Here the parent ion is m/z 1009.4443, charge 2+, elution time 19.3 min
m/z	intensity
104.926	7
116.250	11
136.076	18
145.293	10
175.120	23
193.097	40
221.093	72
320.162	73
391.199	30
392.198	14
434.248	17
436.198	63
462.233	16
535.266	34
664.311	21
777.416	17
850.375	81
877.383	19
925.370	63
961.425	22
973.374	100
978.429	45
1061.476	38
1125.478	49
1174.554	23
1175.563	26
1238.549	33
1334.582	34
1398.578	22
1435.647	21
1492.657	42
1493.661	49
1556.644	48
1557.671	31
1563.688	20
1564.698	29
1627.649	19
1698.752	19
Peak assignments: y1 (175.120), y3 (436.198), y4 (535.266), y5 (664.311), y7 (850.375), y8 (978.429), y9 (1125.478), y10 (1238.549), y11 (1398.578), y13 (1556.644), y15 (1698.752), b2 (221.093), b3 (320.162), b4 (391.199), b5 (462.233), y9-CH4SO (1061.476), y10-CH4SO (1174.554), y11-CH4SO (1334.582), y13-CH4SO (1492.657), y14-CH4SO (1563.688), b15-H2O (1564.698), a2 (193.097), Y immonium (136.076), y10-CH4SO iso1 (1175.563), y13-CH4SO iso1 (1493.661)
Peptide candidates: {"GYVAAGTC[+57.0215]LM[+15.9949]QGEEVTC[+57.0215]R": "secure"}
Mods: carbamidomethylation on C8, oxidation on M10 and carbamidomethylation on C17; Molecular formula: C81H132N24O30S3; Precursor mass error: +1.8 ppm; Explained intensity: 73%; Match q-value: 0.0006; Protein match: Cleavage and polyadenylation specificity factor subunit 1 (CPSF1, Q10570); Organism: Homo sapiens

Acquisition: Species sampled: Homo sapiens. Recorded for this sample: strain: HepG2; material: cell lysate; extract: biotinylated RNA probe streptavidin pull-down; fraction: gel band 02. Digest: trypsin. Data were collected on Orbitrap Fusion Lumos.